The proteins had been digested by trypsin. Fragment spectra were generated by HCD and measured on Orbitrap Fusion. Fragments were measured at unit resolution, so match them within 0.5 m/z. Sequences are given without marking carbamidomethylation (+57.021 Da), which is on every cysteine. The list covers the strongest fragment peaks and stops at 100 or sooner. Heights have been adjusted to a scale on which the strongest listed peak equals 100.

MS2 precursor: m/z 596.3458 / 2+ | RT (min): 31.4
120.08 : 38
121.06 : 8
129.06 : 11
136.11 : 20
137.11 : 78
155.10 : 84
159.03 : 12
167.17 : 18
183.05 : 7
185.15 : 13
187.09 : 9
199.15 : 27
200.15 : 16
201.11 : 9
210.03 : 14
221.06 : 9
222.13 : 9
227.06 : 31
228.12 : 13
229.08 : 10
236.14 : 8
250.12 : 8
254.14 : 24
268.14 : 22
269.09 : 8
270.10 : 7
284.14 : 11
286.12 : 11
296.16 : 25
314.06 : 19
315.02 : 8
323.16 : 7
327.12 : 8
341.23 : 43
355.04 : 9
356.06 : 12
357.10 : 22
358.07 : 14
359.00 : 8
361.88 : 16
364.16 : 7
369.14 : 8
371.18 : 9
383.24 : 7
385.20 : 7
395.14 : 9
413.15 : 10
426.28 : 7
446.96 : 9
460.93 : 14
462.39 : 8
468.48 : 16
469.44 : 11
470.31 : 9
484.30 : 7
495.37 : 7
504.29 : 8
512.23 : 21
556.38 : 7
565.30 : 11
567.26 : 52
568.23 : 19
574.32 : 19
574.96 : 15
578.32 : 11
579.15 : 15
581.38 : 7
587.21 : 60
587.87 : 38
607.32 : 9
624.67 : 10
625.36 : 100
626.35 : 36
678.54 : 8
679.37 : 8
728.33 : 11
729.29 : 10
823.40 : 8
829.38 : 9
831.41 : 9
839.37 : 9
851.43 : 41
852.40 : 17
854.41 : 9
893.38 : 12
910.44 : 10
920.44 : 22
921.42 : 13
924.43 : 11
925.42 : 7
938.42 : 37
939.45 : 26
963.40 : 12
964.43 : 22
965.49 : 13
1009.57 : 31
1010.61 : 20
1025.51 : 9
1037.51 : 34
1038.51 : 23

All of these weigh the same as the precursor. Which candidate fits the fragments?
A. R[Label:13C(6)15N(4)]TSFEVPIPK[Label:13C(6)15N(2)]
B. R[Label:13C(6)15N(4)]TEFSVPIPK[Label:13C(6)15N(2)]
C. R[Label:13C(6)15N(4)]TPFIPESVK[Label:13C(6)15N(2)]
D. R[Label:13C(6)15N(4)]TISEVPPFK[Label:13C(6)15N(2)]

The answer is C. The number of matched b and y ions is 8 for A, 7 for B, 18 for C and 7 for D.

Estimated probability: 99%
Peaks accounted for: 155.10 [y(1)] | 254.14 [y(2)] | 341.23 [y(3)] | 567.26 [y(5)] | 284.14 [y(5)++] | 924.43 [y(8)] | 1025.51 [y(9)] | 268.14 [b(2)] | 512.23 [b(4)] | 625.36 [b(5)] | 851.43 [b(7)] | 426.28 [b(7)++] | 938.42 [b(8)] | 1037.51 [b(9)] | 137.11 [y(1)-H2O] | 236.14 [y(2)-H2O] | 323.16 [y(3)-H2O] | 504.29 [y(9)-H2O++] | 250.12 [b(2)-H2O] | 495.37 [b(4)-NH3] | 607.32 [b(5)-H2O] | 920.44 [b(8)-H2O] | 484.30 [a(4)] | 587.21 [prec-H2O++] | 120.08 [F immonium] | 568.23 [y(5) 13C] | 626.35 [b(5) 13C] | 852.40 [b(7) 13C] | 925.42 [y(8) 13C] | 939.45 [b(8) 13C] | 1038.51 [b(9) 13C]